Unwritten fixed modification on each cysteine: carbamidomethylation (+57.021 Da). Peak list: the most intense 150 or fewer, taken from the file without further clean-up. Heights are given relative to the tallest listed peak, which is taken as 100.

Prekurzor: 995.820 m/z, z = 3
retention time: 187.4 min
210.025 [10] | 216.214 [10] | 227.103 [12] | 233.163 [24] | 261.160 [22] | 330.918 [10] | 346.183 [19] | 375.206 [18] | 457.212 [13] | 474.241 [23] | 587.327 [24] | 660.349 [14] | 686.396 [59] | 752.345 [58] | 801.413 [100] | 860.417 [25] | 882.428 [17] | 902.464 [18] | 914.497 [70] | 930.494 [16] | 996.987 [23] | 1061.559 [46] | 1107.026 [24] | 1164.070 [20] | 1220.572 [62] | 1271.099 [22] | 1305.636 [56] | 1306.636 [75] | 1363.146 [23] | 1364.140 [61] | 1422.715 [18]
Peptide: IFNADVIFREDCTVDEFIDVIQGNR
Confidence: 0.90
Other possibilities: n/a
Modified residues: only the fixed ones | Formula: C131H201N35O43S | Calculated mass: 2984.4338 Da | Matched intensity: 62% | Bond coverage: 11 of 24 | Taxon: Caenorhabditis elegans | Observed mass: 2984.438 Da | Order taken from the database: I1-F2, A4-I7, F8-V14, D15-E16, G23-R25
Annotation: 233.163 is a2; 261.160 is b2; 346.183 is y3; 375.206 is b3; 457.212 is y4-NH3; 474.241 is y4; 587.327 is y5; 686.396 is y6; 801.413 is y7; 902.464 is b8-H2O; 914.497 is y8; 1061.559 is y9; 1107.026 is y18^2; 1305.636 is y11; 1306.636 is y11+i; 1363.146 is y23^2

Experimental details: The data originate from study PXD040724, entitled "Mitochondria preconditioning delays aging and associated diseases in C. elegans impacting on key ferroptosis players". Sampled organism(s): Caenorhabditis elegans. Experimental condition: material: whole worms; extract: tryptic digest of worm lysate. Protease for the digest: trypsin. Mass spectrometer used: Q Exactive.